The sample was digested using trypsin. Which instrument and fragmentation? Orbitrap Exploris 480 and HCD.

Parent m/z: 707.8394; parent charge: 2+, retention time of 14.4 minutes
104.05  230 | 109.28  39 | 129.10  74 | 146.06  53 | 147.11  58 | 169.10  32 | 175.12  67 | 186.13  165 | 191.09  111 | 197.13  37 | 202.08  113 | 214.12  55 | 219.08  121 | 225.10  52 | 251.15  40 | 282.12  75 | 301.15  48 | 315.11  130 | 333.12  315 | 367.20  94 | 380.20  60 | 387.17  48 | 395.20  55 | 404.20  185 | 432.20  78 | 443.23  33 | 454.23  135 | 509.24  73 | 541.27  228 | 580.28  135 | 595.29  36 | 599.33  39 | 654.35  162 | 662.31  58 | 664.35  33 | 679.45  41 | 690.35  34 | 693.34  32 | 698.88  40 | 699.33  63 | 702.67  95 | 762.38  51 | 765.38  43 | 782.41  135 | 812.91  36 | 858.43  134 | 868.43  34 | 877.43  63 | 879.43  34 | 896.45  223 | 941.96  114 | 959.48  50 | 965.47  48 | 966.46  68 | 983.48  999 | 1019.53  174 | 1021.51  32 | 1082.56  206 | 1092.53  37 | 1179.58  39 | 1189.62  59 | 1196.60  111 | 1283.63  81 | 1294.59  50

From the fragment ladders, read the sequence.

Precursor: m/z 707.8394; charge: 2+; neutral mass: 1413.664 Da.

y series from the C-terminal end, starting value H2O + H+ (19.018):
y1 147.11: +128.09 = K
y3 367.20: +220.09 = possibly G + Y
y4 454.23: +87.03 = S
y5 541.27: +87.04 = S
y6 654.35: +113.08 = L/I
y7 782.41: +128.06 = Q
y8 896.45: +114.04 = N
y9 983.48: +87.03 = S
y10 1082.56: +99.08 = V
y11 1196.60: +114.04 = N
y12 1283.63: +87.03 = S
From the end of the y ladder to the whole peptide (MH+): 131.04 = M

The b-ion series, read from the N-terminus, with a start of 1.007 (one proton):
b2 219.08: +218.07 = possibly A + M(+15.99), or M + S
b3 333.12: +114.04 = N
b4 432.20: +99.08 = V

Together the steps give MSNVSNQLSS[220.09]K, with each open stretch written as its mass. Leu and Ile weigh the same, so both are written L.

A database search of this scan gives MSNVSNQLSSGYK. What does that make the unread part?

220.09: GY, 220.085 by calculation
The whole peptide comes to 1413.656 Da, against 1413.664 measured.

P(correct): 99%
Identified fragments: 147.11 (y1), 367.20 (y3), 454.23 (y4), 541.27 (y5), 654.35 (y6), 782.41 (y7), 896.45 (y8), 983.48 (y9), 1082.56 (y10), 1196.60 (y11), 1283.63 (y12), 219.08 (b2), 333.12 (b3), 432.20 (b4), 129.10 (y1-H2O), 765.38 (y7-NH3), 879.43 (y8-NH3), 965.47 (y9-H2O), 966.46 (y9-NH3), 1179.58 (y11-NH3), 315.11 (b3-H2O), 191.09 (a2), 404.20 (a4), 699.33 (prec-NH3^2), 186.13 (NV-CO internal), 202.08 (SN internal), 214.12 (NV internal), 301.15 (SNV internal), 443.23 (SNQL internal), 104.05 (imm. M)